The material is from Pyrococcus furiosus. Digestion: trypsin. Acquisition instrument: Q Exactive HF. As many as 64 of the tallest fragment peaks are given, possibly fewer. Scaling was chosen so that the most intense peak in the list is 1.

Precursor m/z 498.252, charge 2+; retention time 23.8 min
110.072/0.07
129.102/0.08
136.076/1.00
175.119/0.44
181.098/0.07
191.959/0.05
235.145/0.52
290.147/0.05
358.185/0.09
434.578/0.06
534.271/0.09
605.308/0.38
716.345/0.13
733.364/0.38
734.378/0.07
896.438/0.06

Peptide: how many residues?
Residues: 8.

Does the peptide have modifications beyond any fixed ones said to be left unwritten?
Nope.

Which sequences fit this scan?
VYQAMLDR [99%]

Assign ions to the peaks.
136.08 (imm. Y); 235.15 (a2); 175.12 (y1); 733.36 (y6); 605.31 (y5); 716.35 (y6-17); 534.27 (y4); 358.19 (y6-18^2+); 896.44 (y7); 290.15 (y2)

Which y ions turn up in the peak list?
y1, y2, y4, y5, y6 and y7.

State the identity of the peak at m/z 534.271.
The ion observed at m/z 534.271 is y4. It represents the last 4 residues (MLDR), charge 1+.

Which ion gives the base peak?
m/z 136.076 = imm. Y; the immonium ion of tyrosine.

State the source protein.
Glutamate dehydrogenase (gdhA, P80319), residues 408 to 415.